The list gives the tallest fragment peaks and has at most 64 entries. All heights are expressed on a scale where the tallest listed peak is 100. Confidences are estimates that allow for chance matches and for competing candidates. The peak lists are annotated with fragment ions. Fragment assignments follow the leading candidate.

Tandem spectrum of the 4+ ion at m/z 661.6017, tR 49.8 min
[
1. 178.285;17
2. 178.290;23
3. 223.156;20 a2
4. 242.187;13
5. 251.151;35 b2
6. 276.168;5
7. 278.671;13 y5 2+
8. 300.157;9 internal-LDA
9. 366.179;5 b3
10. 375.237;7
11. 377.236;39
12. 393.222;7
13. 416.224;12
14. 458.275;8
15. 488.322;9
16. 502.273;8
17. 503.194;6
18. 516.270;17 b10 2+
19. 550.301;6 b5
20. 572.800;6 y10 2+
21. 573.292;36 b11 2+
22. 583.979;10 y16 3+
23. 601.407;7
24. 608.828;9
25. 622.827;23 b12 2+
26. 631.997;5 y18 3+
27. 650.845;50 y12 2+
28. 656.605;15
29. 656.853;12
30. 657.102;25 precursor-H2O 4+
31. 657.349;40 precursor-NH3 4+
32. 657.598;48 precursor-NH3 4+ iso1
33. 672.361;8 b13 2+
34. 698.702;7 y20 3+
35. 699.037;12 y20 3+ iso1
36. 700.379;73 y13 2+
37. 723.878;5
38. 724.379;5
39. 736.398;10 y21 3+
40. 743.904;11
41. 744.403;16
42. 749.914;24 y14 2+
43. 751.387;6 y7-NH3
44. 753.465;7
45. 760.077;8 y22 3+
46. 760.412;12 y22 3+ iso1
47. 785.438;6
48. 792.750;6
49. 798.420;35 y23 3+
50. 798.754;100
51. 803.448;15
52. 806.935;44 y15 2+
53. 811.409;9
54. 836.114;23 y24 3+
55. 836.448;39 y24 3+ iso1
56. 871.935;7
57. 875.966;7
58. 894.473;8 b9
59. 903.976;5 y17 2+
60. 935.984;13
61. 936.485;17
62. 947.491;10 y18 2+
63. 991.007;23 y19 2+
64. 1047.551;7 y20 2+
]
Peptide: HLDALLSSGHNVVGVFTQPDRPAGR - 0.99
Modifications: none
Elemental formula: C115H183N37O35
Monoisotopic mass: 2642.3677 Da
Precursor mass error: +3.8 ppm
Intensity explained: 63%
Cleavages seen: 15 of 24
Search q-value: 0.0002

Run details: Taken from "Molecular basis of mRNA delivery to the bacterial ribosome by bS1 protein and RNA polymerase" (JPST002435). Sample source (organism): Escherichia coli. Digestion: trypsin. The instrument in this experiment was Orbitrap Fusion Lumos; ions were fragmented by HCD.